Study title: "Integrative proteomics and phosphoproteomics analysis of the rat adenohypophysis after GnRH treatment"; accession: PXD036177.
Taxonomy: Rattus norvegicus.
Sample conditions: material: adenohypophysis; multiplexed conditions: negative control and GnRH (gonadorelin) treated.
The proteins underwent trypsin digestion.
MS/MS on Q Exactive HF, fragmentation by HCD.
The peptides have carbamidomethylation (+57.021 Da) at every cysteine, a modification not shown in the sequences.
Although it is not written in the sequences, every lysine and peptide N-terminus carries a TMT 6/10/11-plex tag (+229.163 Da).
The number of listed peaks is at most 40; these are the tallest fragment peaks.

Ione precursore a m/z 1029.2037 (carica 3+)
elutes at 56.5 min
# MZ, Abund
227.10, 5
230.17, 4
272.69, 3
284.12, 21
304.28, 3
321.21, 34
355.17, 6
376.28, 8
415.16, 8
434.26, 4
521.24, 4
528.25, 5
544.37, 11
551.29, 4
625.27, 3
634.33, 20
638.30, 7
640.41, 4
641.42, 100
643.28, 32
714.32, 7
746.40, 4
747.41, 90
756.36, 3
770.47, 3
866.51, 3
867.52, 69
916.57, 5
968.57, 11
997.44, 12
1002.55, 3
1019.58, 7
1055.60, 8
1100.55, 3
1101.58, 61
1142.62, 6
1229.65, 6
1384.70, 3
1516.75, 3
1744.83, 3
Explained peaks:
- 376.28: y1
- 544.37: y3
- 272.69: y3(2+)
- 641.42: y4
- 321.21: y4(2+)
- 770.47: y5
- 867.52: y6
- 434.26: y6(2+)
- 968.57: y7
- 1055.60: y8
- 1142.62: y9
- 1229.65: y10
- 521.24: b2
- 634.33: b3
- 747.41: b4
- 1101.58: b7
- 1384.70: b10
- 227.10: int PE
- 284.12: int PAD
- 415.16: int PADM
- 528.25: int PADML
- 638.30: int PWAPAD
- 643.28: int PADMLD
- 230.17: intact tag
Leading candidate: CMLLPWAPADMLDLSSSTPEPPAK [99%]
Mods: only the fixed ones
Calculated mass: 3084.5740 Da
Mass error: +5.0 ppm
Matched intensity: 88%
Cleavages seen: 14 of 23
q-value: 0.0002
Protein: Tubulin tyrosine ligase like 12 (Ttll12, D4A1Q9)
Location: 298-321
Neutral mass: 3084.589 Da